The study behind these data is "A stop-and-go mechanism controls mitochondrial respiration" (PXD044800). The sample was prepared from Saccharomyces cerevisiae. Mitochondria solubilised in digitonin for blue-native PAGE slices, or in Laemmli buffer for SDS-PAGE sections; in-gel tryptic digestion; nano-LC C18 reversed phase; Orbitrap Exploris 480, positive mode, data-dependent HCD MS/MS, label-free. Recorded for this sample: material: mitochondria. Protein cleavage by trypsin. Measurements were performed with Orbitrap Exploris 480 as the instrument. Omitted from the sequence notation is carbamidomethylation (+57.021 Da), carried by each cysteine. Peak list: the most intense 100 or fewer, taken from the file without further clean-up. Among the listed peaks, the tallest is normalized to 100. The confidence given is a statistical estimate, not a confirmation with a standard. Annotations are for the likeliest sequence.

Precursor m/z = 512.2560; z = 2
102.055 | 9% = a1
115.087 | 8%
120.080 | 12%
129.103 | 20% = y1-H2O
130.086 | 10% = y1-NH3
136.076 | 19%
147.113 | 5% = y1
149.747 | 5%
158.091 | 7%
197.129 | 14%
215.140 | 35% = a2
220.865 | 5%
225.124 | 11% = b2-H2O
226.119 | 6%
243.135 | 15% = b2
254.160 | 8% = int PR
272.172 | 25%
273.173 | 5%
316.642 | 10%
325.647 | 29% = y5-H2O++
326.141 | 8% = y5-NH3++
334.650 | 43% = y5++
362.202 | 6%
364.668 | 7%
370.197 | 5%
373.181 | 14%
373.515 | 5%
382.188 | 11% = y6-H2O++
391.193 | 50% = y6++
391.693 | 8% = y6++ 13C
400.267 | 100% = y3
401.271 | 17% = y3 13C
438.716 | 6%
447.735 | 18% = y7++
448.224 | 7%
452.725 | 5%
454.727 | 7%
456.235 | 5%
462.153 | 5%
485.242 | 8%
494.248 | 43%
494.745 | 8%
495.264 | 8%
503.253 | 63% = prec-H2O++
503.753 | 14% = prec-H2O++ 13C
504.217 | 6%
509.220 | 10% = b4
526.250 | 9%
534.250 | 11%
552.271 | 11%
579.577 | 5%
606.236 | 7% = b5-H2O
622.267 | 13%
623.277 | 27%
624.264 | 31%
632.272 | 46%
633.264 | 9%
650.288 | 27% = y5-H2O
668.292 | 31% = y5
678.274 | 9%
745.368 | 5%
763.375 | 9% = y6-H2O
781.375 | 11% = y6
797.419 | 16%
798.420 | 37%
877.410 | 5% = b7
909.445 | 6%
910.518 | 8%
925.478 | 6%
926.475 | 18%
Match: ELIEDPRK + an aluminium ion in place of three protons (+23.958 Da) (site open)
Certainty: high, 90%
Lower-ranked matches: none in contention
Organism: Saccharomyces cerevisiae